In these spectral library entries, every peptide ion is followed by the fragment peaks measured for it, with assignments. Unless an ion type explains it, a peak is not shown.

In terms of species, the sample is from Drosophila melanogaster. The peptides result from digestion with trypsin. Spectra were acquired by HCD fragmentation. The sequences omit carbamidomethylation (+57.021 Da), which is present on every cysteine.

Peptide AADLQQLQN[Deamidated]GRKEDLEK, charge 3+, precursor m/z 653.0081
101.072 = 9% imm(Q)
115.087 = 53% a(2)
129.103 = 22% y(1)-18
130.087 = 15% y(1)-17
143.082 = 62% b(2)
147.113 = 26% y(1)
201.124 = 29% internal-DL-28
229.119 = 12% internal-DL
242.151 = 14% internal-LQ
257.125 = 7% internal-QQ
258.110 = 100% b(3)
258.144 = 9% y(2)-18
276.157 = 6% y(2)
300.157 = 5% internal-ADL
343.199 = 19% a(4)
353.184 = 9% b(4)-18
357.179 = 9% internal-DLQ
370.209 = 12% internal-LQQ
371.193 = 14% b(4)
389.241 = 15% y(3)
485.238 = 8% internal-DLQQ
487.769 = 17% y(8)^2
499.254 = 5% b(5)
504.270 = 7% y(4)
545.284 = 10% y(9)^2
600.802 = 8% y(10)-17^2
609.314 = 13% y(10)^2
627.312 = 6% b(6)
656.845 = 5% y(11)-18^2
665.856 = 21% y(11)^2
720.876 = 13% y(12)-18^2
721.371 = 17% y(12)-17^2
729.884 = 33% y(12)^2
784.908 = 14% y(13)-18^2
785.403 = 36% y(13)-17^2
793.914 = 33% y(13)^2
850.456 = 19% y(14)^2
898.961 = 7% y(15)-18^2
899.458 = 14% y(15)-17^2
907.971 = 32% y(15)^2
974.533 = 21% y(8)
1089.556 = 16% y(9)
1217.616 = 5% y(10)
1330.694 = 7% y(11)
Match probability: 99%

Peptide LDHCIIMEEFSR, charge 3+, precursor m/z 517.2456
102.056 = 24% imm(E)
104.054 = 49% imm(M)
110.072 = 20% imm(H)
120.081 = 74% imm(F)
175.120 = 60% y(1)
201.124 = 18% a(2)
229.119 = 13% b(2)
231.099 = 20% internal-EE-28
241.083 = 17% internal-EE-18
259.093 = 14% internal-EE
262.152 = 19% y(2)
366.178 = 11% b(3)
409.221 = 49% y(3)
498.216 = 20% a(4)
526.210 = 47% b(4)
538.264 = 63% y(4)
611.299 = 12% a(5)
639.294 = 80% b(5)
649.297 = 21% y(5)-18
667.307 = 94% y(5)
752.380 = 34% b(6)
798.349 = 100% y(6)
Match probability: 99%

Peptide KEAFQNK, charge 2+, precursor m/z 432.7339
102.056 = 5% imm(E)
120.082 = 14% imm(F)
129.103 = 100% y(1)-18
130.087 = 20% y(1)-17
147.113 = 59% y(1)
240.135 = 10% b(2)-18
258.147 = 5% b(2)
536.284 = 9% y(4)
607.322 = 28% y(5)
718.355 = 8% b(6)
736.365 = 21% y(6)
Match probability: 95%